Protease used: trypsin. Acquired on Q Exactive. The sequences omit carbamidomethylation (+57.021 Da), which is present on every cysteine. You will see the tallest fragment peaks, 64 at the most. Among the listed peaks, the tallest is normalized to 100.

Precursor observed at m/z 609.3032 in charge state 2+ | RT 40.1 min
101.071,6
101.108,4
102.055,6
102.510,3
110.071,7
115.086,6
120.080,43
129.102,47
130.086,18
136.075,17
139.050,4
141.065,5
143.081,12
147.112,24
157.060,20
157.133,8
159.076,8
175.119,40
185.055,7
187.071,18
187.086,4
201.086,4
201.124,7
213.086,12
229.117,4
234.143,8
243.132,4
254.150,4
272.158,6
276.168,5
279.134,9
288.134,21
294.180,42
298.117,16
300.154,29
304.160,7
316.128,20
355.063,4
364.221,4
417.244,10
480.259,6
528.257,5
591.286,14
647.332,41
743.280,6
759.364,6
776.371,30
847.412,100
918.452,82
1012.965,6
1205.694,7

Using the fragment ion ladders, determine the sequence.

With a charge of 2+, the precursor at m/z 609.3032 amounts to 1216.592 Da as a neutral molecule.

The y series goes from the C-terminus, and its starting value is water plus a proton (19.018):
y1 175.119: +156.101 = R
y2 304.160: +129.041 = E
y3 417.244: +113.084 = L/I
y5 647.332: +230.088 = a gap that may be E + T (this step gives no order)
y6 776.371: +129.039 = E
y7 847.412: +71.041 = A
y8 918.452: +71.040 = A
Delta (MH+ - last y): 299.15 = a gap that may be L/I + W (this step gives no order)

b fragments, read from the N-terminus, starting with one proton (1.007):
b 187.071: +186.064 = a gap that may be W, or A + D, or E + G (this step gives no order)
b 300.154: +113.083 = L/I

From these steps alone: <gap 186.064>LAAE<gap 230.088>LER. Read L as L or I.

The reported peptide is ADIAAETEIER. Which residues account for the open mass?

- AD: calculated 186.064, observed 186.064
- TE: calculated 230.090, observed 230.088
The peptide's calculated mass is 1216.594 Da.

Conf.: 0.99
Fragment assignments: {"imm(E)": 102.055, "int. AA-CO": 115.086, "int. AA": 143.081, "a2": 159.076, "y1": 175.119, "b2": 187.071, "int. AE": 201.086, "int. DI-CO": 201.124, "int. DI": 229.117, "int. EI": 243.132, "a3": 272.158, "b3": 300.154, "y2": 304.160, "y3": 417.244, "y5": 647.332, "y6": 776.371, "y7": 847.412, "y8": 918.452}